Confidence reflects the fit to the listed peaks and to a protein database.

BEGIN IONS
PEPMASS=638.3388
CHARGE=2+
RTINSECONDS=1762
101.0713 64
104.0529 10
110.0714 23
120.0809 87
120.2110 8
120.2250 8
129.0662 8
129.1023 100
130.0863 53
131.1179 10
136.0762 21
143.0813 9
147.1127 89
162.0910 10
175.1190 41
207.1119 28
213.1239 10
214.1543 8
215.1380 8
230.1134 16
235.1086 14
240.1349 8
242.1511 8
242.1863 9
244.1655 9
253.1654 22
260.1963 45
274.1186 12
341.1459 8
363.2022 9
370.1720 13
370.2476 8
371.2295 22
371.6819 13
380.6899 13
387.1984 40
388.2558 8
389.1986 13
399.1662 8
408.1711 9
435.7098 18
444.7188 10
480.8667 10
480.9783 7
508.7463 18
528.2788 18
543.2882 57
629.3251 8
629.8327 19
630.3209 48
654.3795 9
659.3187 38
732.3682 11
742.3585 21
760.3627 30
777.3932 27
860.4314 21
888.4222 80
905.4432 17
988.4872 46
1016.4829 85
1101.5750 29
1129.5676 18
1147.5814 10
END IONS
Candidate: LREEMTQQLK
Probability: 0.99
Molecular formula: C53H94N16O18S
Theoretical neutral mass: 1274.6653 Da
Intensity explained: 61%
Bonds covered: 6 of 9
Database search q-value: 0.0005
Protein: Lamin Dm0 (Lam, P08928)
Residues the ladder does not order: L1-E4
Assigned peaks:
| m/z | ion |
|---|---|
| 129.10 | y1-H2O |
| 147.11 | y1 |
| 1016.48 | b8 |
| 888.42 | b7 |
| 101.07 | immonium Q |
| 130.09 | y1-NH3 |
| 988.49 | y8-H2O |
| 260.20 | y2 |
| 659.32 | b5 |
| 760.36 | b6 |
| 1101.58 | a9 |
| 371.23 | y3-NH3 |
| 253.17 | b2-NH3 |
| 860.43 | a7 |
| 742.36 | b6-H2O |
| 629.83 | precursor-NH3 2+ |
| 1129.57 | b9 |
| 508.75 | b8 2+ |
| 528.28 | b4 |
| 435.71 | b7-H2O 2+ |
| 230.11 | int(TQ) |
| 371.68 | b6-H2O 2+ |
| 380.69 | b6 2+ |
| 732.37 | a6 |
| 104.05 | immonium M |
| 444.72 | b7 2+ |
| 242.19 | y2-H2O |
| 214.15 | int(QL-CO) |
| 242.15 | int(QL) |
| 370.25 | y3-H2O |
| 388.26 | y3 |

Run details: Taxonomy: Drosophila melanogaster. Proteins were subjected to digestion with trypsin. For these measurements the instrument was Q Exactive and fragmentation was done by HCD.